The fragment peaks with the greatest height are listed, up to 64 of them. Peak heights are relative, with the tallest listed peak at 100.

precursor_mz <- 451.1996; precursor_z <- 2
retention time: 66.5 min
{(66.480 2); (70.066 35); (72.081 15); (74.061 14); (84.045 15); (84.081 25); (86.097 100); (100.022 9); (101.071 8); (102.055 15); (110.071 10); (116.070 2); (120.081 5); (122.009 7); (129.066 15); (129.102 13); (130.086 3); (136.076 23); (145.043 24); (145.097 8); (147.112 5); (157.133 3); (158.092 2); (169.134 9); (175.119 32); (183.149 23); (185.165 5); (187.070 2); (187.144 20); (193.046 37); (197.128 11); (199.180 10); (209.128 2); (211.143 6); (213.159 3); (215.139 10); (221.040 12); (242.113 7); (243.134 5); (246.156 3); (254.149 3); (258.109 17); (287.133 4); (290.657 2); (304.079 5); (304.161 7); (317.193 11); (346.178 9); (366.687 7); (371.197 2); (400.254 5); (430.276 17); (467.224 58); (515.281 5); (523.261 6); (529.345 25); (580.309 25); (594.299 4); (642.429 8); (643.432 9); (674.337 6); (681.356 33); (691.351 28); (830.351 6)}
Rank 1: AC[Methylthio]TIYER, 0.99
Modifications: methylthio (MMTS) blocking on C2
Elemental formula: C37H60N10O12S2
Bonds covered: 6 of 6
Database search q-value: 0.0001
Protein match: Clustered mitochondria protein 1 (CLU1, Q03690)
Fragment assignments:
{(66.480 2) unassigned; (70.066 35) unassigned; (72.081 15) unassigned; (74.061 14) Imm-T; (84.045 15) Imm-E-H2O; (84.081 25) unassigned; (86.097 100) Imm-L/I; (100.022 9) unassigned; (101.071 8) unassigned; (102.055 15) Imm-E; (110.071 10) unassigned; (116.070 2) unassigned; (120.081 5) unassigned; (122.009 7) unassigned; (129.066 15) unassigned; (129.102 13) unassigned; (130.086 3) unassigned; (136.076 23) Imm-Y; (145.043 24) unassigned; (145.097 8) unassigned; (147.112 5) unassigned; (157.133 3) unassigned; (158.092 2) y1-NH3; (169.134 9) unassigned; (175.119 32) y1; (183.149 23) unassigned; (185.165 5) unassigned; (187.070 2) unassigned; (187.144 20) TI-CO internal; (193.046 37) a2; (197.128 11) TI-H2O internal; (199.180 10) unassigned; (209.128 2) unassigned; (211.143 6) unassigned; (213.159 3) unassigned; (215.139 10) TI internal; (221.040 12) b2; (242.113 7) unassigned; (243.134 5) unassigned; (246.156 3) unassigned; (254.149 3) unassigned; (258.109 17) unassigned; (287.133 4) y2-NH3; (290.657 2) y4²⁺; (304.079 5) b3-H2O; (304.161 7) y2; (317.193 11) unassigned; (346.178 9) unassigned; (366.687 7) unassigned; (371.197 2) unassigned; (400.254 5) unassigned; (430.276 17) unassigned; (467.224 58) y3; (515.281 5) unassigned; (523.261 6) unassigned; (529.345 25) unassigned; (580.309 25) y4; (594.299 4) unassigned; (642.429 8) unassigned; (643.432 9) unassigned; (674.337 6) unassigned; (681.356 33) y5; (691.351 28) unassigned; (830.351 6) y6}

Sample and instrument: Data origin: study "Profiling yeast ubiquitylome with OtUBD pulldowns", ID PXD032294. The sample comes from Saccharomyces cerevisiae. Recorded for this sample: material: whole cell lysate, affinity pulldown eluate; medium: YPD; time: mid-exponential phase. Proteolysis: trypsin. Tandem mass spectra were obtained on Q Exactive.